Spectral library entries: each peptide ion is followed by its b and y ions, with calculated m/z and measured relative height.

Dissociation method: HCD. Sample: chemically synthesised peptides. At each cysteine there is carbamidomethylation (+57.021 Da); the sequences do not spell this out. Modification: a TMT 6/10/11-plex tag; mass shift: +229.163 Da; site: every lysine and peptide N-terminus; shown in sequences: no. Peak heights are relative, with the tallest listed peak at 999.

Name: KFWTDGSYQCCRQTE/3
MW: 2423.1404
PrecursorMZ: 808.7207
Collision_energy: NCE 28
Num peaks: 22
148.060 50 y1
249.108 40 y2
294.218 50 b1^2+
367.752 90 b2^2+
460.792 160 b3^2+
511.315 140 b4^2+
533.268 20 y4
568.829 999 b5^2+
587.428 40 b1
597.340 80 b6^2+
640.856 160 b7^2+
693.298 20 y5
722.387 130 b8^2+
786.417 180 b9^2+
853.329 100 y6
866.432 40 b10^2+
981.388 60 y7
1144.451 40 y8
1288.505 220 y10
1403.531 30 y11
1504.579 20 y12
1690.658 20 y13

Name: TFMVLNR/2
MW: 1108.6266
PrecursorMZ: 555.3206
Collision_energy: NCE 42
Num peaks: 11
175.119 689 y1
289.162 90 y2
331.218 210 b1
402.246 100 y3
478.286 529 b2
501.314 90 y4
609.327 999 b3
632.355 140 y5
708.395 619 b4
779.423 170 y6
821.479 110 b5

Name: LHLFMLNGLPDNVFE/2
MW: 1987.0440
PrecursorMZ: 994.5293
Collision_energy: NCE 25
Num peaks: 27
295.129 120 y2
343.254 20 b1
394.197 10 y3
480.313 50 b2
508.240 20 y4
549.820 30 b7^2+
578.331 290 b8^2+
593.397 70 b3
634.873 180 b9^2+
683.399 10 b10^2+
720.320 699 y6
740.466 80 b4
740.913 80 b11^2+
797.934 380 b12^2+
847.469 909 b13^2+
871.506 100 b5
890.425 20 y8
921.003 100 b14^2+
984.590 140 b6
1004.468 20 y9
1098.633 130 b7
1117.552 10 y10
1155.655 150 b8
1268.739 999 b9
1480.818 30 b11
1594.861 20 b12
1693.930 20 b13

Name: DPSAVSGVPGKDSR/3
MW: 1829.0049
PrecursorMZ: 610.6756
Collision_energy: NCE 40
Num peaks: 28
175.119 130 y1
262.151 999 y2
345.197 649 b1
377.178 20 y3
442.250 20 b2
444.759 170 y6^2+
494.293 20 y7^2+
522.804 30 y8^2+
529.282 100 b3
566.320 30 y9^2+
600.319 390 b4
615.854 20 y10^2+
651.372 20 y11^2+
694.888 20 y12^2+
699.387 120 b5
727.424 20 b11^2+
743.415 290 y13^2+
784.938 240 b12^2+
786.419 50 b6
791.457 20 y5
828.454 90 b13^2+
843.441 250 b7
888.510 300 y6
942.509 80 b8
1044.600 40 y8
1131.632 100 y9
1230.700 30 y10
1388.770 10 y12

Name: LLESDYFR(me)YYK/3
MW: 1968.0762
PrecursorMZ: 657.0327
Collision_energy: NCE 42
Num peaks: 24
343.254 869 b1
376.276 609 y1
436.763 20 y4^2+
456.338 400 b2
510.297 80 y5^2+
539.339 649 y2
585.381 340 b3
591.829 659 y6^2+
634.348 50 b8^2+
649.343 20 y7^2+
672.413 120 b4
692.859 120 y8^2+
702.402 629 y3
715.880 10 b9^2+
757.380 50 y9^2+
787.440 999 b5
813.922 140 y10^2+
950.503 230 b6
1097.572 70 b7
1182.651 10 y6
1297.678 10 y7
1384.710 30 y8
1513.752 30 y9
1626.837 20 y10

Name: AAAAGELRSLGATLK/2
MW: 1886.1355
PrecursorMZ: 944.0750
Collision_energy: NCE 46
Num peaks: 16
301.207 999 b1
372.244 979 b2
376.276 749 y1
443.282 849 b3
489.360 190 y2
514.319 509 b4
571.340 360 b5
590.407 140 y3
594.387 30 y9^2+
661.445 60 y4
700.383 729 b6
718.466 120 y5
813.467 210 b7
918.582 80 y7
969.568 100 b8
1187.767 50 y9

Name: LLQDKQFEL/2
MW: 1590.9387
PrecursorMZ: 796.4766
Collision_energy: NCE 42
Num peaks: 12
343.254 999 b1
456.338 450 b2
528.845 120 b5^2+
584.397 230 b3
592.874 180 b6^2+
666.408 80 b7^2+
699.424 639 b4
730.929 60 b8^2+
893.529 230 y5
1008.556 70 y6
1136.615 70 y7
1249.699 70 y8

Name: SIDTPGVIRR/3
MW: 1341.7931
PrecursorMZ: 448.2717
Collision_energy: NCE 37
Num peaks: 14
175.119 699 y1
222.656 20 y3^2+
317.202 140 b1
331.220 90 y2
349.227 270 y6^2+
399.751 360 y7^2+
430.286 220 b2
444.304 100 y3
545.313 999 b3
584.848 60 b9^2+
600.394 100 y5
646.361 180 b4
697.447 100 y6
800.435 70 b6

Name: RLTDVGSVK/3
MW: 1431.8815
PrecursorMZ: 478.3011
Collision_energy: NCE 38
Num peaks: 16
193.639 50 b1^2+
238.176 30 y2^2+
358.219 999 b4^2+
376.276 849 y1
407.753 30 b5^2+
436.264 60 b6^2+
475.344 300 y2
479.780 90 b7^2+
529.314 20 b8^2+
562.376 110 y3
619.398 290 y4
715.430 120 b4
718.466 210 y5
814.498 20 b5
871.520 20 b6
958.552 40 b7

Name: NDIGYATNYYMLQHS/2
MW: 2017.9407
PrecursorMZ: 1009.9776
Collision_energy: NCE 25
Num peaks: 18
243.109 999 y2
371.167 290 y3
459.240 340 b2
484.251 360 y4
572.324 200 b3
615.292 220 y5
778.355 140 y6
792.409 220 b5
863.446 180 b6
957.456 729 b14^2+
964.494 100 b7
1078.537 130 b8
1227.546 90 y10
1241.600 170 b9
1404.663 130 b10
1535.704 170 b11
1648.788 140 b12
1776.846 140 b13

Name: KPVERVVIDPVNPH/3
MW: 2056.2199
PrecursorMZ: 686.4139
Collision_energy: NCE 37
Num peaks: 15
156.077 559 y1
253.130 400 y2
294.218 10 b1^2+
367.172 20 y3
534.850 60 b5^2+
563.294 50 y5
584.384 20 b6^2+
587.428 90 b1
633.919 70 b7^2+
690.461 60 b8^2+
747.974 999 b9^2+
796.500 90 b10^2+
846.035 90 b11^2+
903.056 220 b12^2+
912.592 20 b4